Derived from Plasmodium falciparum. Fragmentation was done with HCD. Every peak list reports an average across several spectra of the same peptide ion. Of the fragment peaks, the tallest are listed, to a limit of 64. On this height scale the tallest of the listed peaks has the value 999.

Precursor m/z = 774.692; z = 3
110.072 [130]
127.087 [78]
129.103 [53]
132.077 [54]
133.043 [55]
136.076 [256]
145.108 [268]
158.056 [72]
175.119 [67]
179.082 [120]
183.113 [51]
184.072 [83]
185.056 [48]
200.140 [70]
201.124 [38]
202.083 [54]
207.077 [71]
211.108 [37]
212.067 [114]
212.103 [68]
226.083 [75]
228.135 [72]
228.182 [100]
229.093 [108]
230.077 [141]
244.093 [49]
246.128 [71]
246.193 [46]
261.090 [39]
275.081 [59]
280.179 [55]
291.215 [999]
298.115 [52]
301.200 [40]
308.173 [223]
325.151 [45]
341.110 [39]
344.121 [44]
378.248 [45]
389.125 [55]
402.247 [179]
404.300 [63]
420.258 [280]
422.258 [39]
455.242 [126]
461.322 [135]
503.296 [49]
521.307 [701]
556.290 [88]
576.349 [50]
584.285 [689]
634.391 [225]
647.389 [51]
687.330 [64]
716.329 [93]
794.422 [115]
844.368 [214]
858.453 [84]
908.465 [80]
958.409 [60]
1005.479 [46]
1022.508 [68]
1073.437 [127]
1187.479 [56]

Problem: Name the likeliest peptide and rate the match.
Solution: (itraq4)-YFEMENDNLNNC(cam)ITEK(itraq4)
Confidence: 99%
Other candidates: none found

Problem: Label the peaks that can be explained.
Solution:
| m/z | ion |
|---|---|
| 291.215 | y1 |
| 521.307 | y3 |
| 584.285 | b3 |
| 420.258 | y2 |
| 145.108 | intact tag |
| 136.076 | Y immonium |
| 634.391 | y4 |
| 308.173 | b1 |
| 844.368 | b5 |
| 402.247 | y2-H2O |
| 230.077 | int ND |
| 1073.437 | b7 |
| 455.242 | b2 |
| 794.422 | y5 |
| 229.093 | int NN |
| 556.290 | a3 |
| 908.465 | y6 |
| 226.083 | int EN-H2O |
| 228.135 | int NL |
| 200.140 | int NL-CO |
| 1022.508 | y7 |
| 958.409 | b6 |
| 275.081 | int NC(cam) |
| 1187.479 | b8 |
| 280.179 | a1 |
| 133.043 | C(cam) immonium |
| 389.125 | int NNC(cam) |
| 202.083 | int ND-CO |
| 503.296 | y3-H2O |
| 244.093 | int EN |
| 1005.479 | y7-NH3 |
| 344.121 | int NDN |
| 261.090 | int EM |

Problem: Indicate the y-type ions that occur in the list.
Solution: y1, y2, y3, y4, y5, y6 and y7.